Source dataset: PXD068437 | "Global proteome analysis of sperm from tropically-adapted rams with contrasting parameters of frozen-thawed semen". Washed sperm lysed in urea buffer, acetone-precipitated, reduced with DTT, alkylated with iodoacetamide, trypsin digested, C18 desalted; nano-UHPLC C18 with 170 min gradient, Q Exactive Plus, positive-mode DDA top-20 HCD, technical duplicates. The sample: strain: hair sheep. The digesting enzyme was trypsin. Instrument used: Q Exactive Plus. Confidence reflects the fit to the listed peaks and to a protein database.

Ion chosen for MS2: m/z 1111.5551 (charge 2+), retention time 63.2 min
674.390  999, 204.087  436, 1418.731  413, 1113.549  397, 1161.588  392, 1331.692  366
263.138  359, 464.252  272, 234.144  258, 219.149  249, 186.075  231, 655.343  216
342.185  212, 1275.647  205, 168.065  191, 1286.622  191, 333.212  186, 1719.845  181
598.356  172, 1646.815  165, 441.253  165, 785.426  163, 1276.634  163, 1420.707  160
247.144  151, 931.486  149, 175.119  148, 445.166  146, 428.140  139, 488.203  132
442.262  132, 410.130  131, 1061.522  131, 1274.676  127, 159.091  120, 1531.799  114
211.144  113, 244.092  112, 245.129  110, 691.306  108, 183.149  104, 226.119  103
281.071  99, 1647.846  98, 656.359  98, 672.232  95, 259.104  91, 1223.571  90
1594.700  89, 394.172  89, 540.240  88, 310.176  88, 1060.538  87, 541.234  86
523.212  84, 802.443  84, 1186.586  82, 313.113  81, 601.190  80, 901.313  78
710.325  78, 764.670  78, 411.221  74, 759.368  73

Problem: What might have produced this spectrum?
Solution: VFSNGADLSGITEEQPLMVSK
Confidence: very high, 99%

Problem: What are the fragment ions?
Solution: 674.390 (y6), 1418.731 (y13), 1161.588 (y10), 1331.692 (y12), 464.252 (y4), 234.144 (y2), 219.149 (a2), 342.185 (internal PLM), 333.212 (y3), 1646.815 (y15), 441.253 (internal PLMV), 785.426 (y7-NH3), 247.144 (b2), 931.486 (y8), 1061.522 (b11), 1274.676 (y11), 1531.799 (y14), 211.144 (internal PL), 244.092 (internal GAD), 245.129 (internal LM), 691.306 (b7), 183.149 (internal PL-CO), 226.119 (internal QP), 259.104 (internal SNG), 1060.538 (y9), 802.443 (y7)

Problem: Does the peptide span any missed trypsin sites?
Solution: Zero.

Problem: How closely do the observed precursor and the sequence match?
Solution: Calculation gives m/z 1111.5541, hence an error of +0.9 ppm.